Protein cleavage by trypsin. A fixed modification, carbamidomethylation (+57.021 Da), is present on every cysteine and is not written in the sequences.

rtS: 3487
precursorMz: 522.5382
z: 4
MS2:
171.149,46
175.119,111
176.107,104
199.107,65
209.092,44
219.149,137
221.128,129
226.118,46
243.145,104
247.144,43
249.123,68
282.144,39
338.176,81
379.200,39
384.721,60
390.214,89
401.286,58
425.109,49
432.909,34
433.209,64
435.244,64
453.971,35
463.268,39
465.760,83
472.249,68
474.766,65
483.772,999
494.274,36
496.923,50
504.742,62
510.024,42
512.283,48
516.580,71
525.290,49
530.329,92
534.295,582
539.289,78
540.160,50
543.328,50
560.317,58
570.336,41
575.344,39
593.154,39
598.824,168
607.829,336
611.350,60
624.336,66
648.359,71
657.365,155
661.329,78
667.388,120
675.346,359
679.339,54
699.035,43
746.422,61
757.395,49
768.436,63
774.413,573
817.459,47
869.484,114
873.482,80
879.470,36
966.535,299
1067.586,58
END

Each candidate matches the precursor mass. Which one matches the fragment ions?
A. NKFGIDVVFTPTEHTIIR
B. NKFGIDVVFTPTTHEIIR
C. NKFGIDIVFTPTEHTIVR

Answer: B

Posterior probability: 0.99
Peak assignments: 175.12 y1; 199.11 internal-TP; 219.15 internal-VF-CO; 221.13 internal-FT-CO; 226.12 b2-NH3; 243.15 b2; 247.14 internal-VF; 249.12 internal-FT; 338.18 b6++; 379.20 b7-NH3++; 384.72 y6++; 390.21 b3; 401.29 y3; 433.21 internal-FGID; 435.24 y7++; 474.77 y8-H2O++; 483.77 y8++; 525.29 y9-H2O++; 530.33 y4; 534.30 y9++; 560.32 b5; 598.82 y10-H2O++; 607.83 y10++; 648.36 y11-H2O++; 657.37 y11++; 667.39 y5; 675.35 b6; 679.34 internal-PTTHEI; 746.42 a7; 768.44 y6; 774.41 b7; 869.48 y7; 873.48 b8; 966.54 y8; 1067.59 y9